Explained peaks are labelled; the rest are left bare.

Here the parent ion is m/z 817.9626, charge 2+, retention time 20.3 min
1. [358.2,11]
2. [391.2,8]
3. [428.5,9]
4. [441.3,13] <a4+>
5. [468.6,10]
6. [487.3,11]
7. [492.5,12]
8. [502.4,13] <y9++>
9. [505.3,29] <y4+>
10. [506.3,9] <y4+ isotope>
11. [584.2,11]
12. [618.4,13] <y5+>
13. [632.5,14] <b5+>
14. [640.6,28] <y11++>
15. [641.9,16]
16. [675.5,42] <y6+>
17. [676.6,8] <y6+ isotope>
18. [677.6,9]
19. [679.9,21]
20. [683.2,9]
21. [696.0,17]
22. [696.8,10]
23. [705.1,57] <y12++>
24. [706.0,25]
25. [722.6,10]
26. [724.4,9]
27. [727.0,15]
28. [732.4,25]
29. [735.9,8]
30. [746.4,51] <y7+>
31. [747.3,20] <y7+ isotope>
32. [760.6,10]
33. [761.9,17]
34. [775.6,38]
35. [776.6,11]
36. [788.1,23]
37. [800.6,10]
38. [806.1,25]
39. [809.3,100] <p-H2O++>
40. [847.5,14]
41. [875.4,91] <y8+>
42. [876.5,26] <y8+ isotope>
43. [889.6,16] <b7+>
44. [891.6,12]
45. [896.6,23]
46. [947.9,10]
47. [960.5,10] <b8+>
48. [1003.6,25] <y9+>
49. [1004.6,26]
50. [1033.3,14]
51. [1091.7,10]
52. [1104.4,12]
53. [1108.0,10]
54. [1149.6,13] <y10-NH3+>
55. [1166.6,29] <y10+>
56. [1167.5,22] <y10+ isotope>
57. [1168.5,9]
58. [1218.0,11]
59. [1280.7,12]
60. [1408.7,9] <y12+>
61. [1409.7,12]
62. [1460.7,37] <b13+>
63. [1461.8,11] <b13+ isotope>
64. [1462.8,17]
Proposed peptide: IIELYKEAGISKDR (confidence 99%)
Molecular formula: C73H123N19O23; Monoisotopic mass: 1633.9039 Da; Precursor error: +4.1 ppm; Matched intensity: 55%; Bonds covered: 10 of 13; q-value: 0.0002; Source protein: Transaldolase (Taldo1, Q9EQS0); Protein positions: 125-138; Organism: Rattus norvegicus

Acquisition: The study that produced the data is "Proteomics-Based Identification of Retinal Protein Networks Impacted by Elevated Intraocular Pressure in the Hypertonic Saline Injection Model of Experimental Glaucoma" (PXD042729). The origin of the sample is Rattus norvegicus. Sample details: strain: Brown Norway; material: retina. The protease used was trypsin. Run on LTQ Orbitrap Velos. Fragment m/z values are accurate only to about 0.5.